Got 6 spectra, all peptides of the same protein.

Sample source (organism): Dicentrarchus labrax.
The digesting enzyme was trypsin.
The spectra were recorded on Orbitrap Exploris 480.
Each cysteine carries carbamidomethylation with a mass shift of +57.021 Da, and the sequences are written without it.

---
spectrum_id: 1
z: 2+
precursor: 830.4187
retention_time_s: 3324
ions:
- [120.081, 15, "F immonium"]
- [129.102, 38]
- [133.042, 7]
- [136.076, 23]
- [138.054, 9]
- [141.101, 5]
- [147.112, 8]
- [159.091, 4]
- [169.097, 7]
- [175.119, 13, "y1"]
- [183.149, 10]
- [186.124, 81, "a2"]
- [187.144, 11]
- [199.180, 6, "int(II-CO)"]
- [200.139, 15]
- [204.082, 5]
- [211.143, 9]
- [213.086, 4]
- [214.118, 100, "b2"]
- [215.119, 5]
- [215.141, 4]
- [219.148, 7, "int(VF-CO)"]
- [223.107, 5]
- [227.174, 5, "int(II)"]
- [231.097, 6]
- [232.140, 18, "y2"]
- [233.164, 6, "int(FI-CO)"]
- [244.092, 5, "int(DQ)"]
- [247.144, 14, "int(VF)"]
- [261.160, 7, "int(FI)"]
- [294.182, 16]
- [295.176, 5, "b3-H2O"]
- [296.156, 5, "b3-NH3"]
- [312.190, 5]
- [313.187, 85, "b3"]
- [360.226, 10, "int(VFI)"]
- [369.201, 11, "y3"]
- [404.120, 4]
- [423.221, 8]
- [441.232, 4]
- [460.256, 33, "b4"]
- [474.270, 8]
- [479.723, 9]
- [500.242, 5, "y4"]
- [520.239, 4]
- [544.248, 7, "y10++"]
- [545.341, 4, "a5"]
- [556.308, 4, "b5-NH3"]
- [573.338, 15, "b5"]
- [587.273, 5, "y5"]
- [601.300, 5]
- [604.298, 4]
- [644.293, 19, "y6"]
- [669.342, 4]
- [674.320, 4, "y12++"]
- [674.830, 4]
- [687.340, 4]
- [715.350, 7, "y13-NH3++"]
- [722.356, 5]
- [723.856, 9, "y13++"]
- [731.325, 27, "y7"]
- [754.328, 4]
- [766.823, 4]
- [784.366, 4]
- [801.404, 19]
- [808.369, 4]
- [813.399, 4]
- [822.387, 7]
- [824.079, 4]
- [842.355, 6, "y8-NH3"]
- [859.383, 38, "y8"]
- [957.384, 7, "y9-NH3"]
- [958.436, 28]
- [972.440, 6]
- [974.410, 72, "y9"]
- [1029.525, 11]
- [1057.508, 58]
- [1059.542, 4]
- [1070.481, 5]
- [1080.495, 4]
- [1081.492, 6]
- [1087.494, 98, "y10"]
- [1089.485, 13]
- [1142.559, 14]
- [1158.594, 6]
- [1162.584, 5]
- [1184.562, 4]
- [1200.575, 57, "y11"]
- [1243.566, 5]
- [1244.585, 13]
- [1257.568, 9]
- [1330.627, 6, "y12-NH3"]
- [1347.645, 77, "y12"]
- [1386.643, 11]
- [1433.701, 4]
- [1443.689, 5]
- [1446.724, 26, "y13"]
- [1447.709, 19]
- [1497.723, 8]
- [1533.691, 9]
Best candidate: NVVFIIDQSGSMHGR
Probability: 0.99
Alternative assignments: none close

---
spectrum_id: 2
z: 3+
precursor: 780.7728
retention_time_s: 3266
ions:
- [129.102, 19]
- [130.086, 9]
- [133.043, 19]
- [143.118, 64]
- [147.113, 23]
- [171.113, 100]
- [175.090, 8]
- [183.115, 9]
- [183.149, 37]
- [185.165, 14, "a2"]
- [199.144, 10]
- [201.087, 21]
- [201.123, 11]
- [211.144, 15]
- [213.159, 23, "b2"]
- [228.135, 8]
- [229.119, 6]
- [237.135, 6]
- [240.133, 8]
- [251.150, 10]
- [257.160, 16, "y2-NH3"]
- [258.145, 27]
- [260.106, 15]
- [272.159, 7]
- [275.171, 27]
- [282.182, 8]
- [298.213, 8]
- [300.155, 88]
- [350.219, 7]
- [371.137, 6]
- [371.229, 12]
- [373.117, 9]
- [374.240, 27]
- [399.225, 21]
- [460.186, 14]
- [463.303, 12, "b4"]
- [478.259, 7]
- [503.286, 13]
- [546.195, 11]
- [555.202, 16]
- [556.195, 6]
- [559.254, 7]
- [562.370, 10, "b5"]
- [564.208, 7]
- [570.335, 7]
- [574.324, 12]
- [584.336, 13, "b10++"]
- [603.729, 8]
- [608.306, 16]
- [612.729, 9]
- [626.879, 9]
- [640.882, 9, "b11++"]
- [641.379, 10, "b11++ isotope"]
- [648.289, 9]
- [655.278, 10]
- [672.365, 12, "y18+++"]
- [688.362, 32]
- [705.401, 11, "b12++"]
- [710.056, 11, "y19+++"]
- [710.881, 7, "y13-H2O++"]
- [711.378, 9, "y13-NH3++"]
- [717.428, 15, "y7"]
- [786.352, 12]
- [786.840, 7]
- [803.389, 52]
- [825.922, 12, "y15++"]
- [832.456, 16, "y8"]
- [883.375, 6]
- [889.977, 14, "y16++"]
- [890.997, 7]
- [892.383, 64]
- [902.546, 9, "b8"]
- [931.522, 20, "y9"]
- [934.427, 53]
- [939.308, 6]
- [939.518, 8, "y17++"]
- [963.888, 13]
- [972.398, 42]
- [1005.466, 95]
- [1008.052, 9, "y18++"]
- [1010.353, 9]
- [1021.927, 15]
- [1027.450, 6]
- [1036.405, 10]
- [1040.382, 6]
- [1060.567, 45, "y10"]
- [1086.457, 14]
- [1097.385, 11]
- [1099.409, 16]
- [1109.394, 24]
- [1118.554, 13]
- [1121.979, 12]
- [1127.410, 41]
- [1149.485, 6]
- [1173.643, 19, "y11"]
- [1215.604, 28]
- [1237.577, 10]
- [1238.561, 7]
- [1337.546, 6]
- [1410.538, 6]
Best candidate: IVIHVKPDQHIEVDTAGITVR
Probability: 0.99
Alternative assignments: none close
Looks chimeric with: VAEVCPDCSSPIAM[+15.9949]DNAEVQK [z=3] - y1 147.11, b2 171.11, y2 275.17, b3 300.16, y3 374.24, b4 399.23, y4 503.29, b5 559.25, y5 574.32, y6 688.36, y7 803.39

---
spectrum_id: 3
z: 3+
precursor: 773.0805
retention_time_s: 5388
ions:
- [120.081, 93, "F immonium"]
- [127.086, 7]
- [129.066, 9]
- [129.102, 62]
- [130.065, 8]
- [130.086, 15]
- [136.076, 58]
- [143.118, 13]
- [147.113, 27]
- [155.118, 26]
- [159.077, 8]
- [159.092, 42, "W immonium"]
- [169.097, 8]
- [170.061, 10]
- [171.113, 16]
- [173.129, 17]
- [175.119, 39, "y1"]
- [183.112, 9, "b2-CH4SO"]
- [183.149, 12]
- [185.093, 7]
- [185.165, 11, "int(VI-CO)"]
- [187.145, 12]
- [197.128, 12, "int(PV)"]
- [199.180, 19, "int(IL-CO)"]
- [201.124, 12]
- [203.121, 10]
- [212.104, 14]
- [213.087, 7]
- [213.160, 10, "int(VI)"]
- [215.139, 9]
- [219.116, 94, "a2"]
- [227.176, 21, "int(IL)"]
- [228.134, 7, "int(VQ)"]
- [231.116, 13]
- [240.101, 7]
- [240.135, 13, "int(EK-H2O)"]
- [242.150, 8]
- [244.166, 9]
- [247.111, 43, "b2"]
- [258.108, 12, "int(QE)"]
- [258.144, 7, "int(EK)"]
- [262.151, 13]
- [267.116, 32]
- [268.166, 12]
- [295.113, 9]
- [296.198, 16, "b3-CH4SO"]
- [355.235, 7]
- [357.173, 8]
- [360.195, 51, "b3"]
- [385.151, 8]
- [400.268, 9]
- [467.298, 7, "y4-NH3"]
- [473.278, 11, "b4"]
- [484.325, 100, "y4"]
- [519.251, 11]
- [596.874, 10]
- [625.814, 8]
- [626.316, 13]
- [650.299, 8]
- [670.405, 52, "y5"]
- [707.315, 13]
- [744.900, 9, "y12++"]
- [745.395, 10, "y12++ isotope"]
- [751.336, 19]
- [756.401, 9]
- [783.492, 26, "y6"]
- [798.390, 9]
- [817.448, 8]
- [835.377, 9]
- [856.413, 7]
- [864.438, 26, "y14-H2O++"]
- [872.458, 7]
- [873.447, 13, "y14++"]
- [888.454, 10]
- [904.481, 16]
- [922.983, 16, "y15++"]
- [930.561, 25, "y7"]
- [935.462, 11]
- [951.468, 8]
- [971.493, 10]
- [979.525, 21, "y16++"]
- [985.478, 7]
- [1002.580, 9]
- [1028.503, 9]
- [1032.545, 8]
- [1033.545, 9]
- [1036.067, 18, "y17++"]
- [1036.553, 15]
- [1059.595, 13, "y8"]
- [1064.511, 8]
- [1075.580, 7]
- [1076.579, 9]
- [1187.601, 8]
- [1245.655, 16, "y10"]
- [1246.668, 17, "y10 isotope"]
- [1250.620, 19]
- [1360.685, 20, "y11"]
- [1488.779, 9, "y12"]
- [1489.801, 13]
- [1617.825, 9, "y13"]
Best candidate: M[+15.9949]VILVQEKDGEEFLWPVLR
Probability: 0.99
Alternative assignments: none close

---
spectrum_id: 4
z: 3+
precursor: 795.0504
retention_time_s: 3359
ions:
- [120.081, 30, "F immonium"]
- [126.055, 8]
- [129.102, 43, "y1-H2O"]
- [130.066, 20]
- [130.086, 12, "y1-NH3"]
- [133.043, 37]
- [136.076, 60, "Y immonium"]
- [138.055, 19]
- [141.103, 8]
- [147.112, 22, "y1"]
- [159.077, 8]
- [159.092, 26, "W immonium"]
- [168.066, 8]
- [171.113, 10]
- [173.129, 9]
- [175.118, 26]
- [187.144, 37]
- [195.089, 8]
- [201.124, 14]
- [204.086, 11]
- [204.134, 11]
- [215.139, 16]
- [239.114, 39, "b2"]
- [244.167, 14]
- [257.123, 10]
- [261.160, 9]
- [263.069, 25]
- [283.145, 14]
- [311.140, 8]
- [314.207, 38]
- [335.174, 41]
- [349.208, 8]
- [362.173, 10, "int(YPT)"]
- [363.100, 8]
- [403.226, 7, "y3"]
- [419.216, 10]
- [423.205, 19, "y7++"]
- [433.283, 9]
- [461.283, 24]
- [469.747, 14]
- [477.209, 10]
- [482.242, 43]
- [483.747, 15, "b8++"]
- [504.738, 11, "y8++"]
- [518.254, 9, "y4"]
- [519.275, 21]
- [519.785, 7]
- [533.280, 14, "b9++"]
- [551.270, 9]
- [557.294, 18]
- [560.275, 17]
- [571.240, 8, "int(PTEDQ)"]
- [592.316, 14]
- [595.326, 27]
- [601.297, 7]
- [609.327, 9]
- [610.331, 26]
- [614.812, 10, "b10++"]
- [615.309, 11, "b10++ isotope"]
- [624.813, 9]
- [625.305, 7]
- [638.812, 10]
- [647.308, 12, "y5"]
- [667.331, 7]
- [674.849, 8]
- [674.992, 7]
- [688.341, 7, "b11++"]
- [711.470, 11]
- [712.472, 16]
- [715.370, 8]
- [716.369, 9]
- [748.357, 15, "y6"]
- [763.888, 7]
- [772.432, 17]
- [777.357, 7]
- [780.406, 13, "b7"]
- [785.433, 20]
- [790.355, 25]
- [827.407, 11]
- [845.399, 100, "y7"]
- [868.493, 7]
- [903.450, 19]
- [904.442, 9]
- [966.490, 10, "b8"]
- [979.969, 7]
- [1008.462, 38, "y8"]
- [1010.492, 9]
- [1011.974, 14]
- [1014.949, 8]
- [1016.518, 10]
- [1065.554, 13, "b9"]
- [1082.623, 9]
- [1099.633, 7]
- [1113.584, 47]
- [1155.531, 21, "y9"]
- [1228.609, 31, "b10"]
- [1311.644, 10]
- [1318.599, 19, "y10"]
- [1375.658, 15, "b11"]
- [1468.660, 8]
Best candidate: THVDKQAWVYFYPTEDQQK
Probability: 0.99
Alternative assignments: none close

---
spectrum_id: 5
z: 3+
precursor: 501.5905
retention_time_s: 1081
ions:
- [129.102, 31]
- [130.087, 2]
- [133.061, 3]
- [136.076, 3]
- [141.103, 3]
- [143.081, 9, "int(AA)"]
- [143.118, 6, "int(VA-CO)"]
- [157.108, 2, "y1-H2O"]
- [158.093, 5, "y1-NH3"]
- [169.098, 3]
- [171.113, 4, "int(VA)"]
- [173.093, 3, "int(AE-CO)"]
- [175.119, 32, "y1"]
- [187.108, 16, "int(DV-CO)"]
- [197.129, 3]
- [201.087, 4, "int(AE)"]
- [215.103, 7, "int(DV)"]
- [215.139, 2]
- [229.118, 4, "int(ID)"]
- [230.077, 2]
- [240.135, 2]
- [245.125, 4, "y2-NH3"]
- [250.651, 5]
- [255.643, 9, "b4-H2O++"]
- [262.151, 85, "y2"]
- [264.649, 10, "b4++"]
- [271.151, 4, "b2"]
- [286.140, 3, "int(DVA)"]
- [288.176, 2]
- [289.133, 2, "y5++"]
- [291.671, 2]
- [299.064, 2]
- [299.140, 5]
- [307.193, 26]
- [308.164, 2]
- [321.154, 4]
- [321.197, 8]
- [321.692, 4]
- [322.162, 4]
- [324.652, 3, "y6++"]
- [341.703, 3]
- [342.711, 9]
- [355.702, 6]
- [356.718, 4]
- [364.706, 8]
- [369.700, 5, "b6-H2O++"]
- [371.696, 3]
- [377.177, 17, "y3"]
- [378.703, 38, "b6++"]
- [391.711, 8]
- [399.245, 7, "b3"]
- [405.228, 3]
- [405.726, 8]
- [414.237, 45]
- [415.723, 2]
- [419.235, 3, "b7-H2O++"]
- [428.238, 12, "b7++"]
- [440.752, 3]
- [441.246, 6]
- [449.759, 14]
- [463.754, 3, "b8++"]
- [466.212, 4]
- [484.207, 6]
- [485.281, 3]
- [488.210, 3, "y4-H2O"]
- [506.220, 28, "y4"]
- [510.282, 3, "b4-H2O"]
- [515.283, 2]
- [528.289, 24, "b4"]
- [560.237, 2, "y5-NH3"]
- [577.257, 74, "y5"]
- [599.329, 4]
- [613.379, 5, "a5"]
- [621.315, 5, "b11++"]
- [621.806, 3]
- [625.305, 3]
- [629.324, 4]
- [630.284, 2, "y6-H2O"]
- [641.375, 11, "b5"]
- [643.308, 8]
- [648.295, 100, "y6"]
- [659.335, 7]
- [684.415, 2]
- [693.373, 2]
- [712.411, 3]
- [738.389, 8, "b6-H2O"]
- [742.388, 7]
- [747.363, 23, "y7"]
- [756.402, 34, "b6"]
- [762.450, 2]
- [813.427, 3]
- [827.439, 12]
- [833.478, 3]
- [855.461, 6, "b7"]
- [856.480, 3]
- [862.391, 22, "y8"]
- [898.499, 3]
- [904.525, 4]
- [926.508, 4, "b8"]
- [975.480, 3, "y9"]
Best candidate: RNKEIDVAAEDSR
Probability: 0.99
Alternative assignments: none close

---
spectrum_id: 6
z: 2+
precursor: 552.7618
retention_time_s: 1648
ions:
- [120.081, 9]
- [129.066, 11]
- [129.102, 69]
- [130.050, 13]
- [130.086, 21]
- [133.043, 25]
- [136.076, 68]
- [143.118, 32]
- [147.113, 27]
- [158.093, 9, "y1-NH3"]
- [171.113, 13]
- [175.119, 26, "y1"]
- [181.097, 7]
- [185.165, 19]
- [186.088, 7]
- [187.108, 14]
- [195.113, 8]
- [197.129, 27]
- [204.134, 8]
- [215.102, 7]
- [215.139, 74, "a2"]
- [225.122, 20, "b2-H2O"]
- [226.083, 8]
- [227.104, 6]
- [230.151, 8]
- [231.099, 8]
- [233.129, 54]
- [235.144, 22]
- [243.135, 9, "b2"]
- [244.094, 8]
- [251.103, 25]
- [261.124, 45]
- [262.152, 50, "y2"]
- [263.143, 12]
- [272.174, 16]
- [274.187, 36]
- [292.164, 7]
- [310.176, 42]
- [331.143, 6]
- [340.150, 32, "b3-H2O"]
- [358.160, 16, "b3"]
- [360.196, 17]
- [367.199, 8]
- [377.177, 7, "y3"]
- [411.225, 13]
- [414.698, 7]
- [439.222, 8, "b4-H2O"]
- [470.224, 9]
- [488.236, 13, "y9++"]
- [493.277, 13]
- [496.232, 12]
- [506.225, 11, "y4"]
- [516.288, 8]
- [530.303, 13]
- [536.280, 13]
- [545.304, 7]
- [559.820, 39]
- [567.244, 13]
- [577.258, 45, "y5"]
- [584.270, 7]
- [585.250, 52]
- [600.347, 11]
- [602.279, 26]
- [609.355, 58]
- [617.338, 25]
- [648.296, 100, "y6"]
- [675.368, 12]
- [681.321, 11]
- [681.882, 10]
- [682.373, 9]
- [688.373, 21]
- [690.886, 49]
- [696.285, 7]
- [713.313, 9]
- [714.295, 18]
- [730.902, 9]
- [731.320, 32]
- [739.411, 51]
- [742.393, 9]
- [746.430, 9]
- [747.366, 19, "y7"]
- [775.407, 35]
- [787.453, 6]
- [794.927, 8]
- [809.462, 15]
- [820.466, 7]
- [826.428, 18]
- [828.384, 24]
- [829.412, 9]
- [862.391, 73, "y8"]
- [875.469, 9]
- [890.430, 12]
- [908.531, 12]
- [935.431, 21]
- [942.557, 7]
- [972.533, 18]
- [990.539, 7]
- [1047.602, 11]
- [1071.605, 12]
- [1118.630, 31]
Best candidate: EIDVAAEDSR
Probability: 0.99
Alternative assignments: none close
Looks chimeric with: GICSASGLNAR [z=2] - b2 171.11, b3 331.14, y5 530.30, y6 617.34, y7 688.37, y8 775.41

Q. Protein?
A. Inter-alpha-trypsin inhibitor heavy chain 3b, tandem duplicate 1 (LOC127372346, A0A8P4KPX1).

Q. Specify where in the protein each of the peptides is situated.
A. THVDKQAWVYFYPTEDQQK (199-217), NVVFIIDQSGSMHGR (268-282), IVIHVKPDQHIEVDTAGITVR (766-786), RNKEIDVAAEDSR (810-822), EIDVAAEDSR (813-822), MVILVQEKDGEEFLWPVLR (823-841).

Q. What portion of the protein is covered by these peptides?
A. The protein has 919 residues and they cover 87 of them (9%).